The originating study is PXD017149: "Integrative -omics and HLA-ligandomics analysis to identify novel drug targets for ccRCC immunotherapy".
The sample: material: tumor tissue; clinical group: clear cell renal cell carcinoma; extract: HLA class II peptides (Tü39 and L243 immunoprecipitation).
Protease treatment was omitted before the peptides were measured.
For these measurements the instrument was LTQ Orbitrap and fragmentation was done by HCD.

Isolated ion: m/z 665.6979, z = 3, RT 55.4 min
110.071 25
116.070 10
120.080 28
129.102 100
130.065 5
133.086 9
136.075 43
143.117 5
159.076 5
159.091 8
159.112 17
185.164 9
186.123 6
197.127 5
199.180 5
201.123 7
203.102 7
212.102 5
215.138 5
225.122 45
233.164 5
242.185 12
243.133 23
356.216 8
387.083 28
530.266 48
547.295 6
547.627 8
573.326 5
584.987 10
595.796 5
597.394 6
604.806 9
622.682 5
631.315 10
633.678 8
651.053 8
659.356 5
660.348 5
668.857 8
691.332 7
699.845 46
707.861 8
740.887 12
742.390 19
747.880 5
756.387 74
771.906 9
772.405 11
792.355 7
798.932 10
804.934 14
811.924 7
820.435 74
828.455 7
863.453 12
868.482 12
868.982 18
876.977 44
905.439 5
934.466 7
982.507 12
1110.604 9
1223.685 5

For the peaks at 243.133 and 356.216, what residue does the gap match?
Gap 113.083: leucine or isoleucine (L/I), residue mass 113.084.

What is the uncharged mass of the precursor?
In daltons, 1994.072, from (m/z − 1.00728) × 3.

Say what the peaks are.
820.435: y14(2+); 756.387: y13(2+); 530.266: y5; 699.845: y12(2+); 225.122: b2-H2O; 876.977: y15(2+); 120.080: imm(F); 110.071: imm(H); 243.133: b2; 242.185: internal LK; 631.315: y11(2+); 584.987: y15(3+); 116.070: y1; 547.627: y14(3+) 13C; 356.216: b3; 811.924: y14-NH3(2+); 691.332: y12-NH3(2+); 792.355: y7; 547.295: y14(3+); 597.394: b5; 215.138: a2; 622.682: y16(3+); 905.439: y8; 747.880: y13-NH3(2+); 212.102: y2-H2O; 595.796: y10(2+)

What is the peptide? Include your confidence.
1) [Acetyl]-SILKIHAREIFDSRGNP: very high, 99%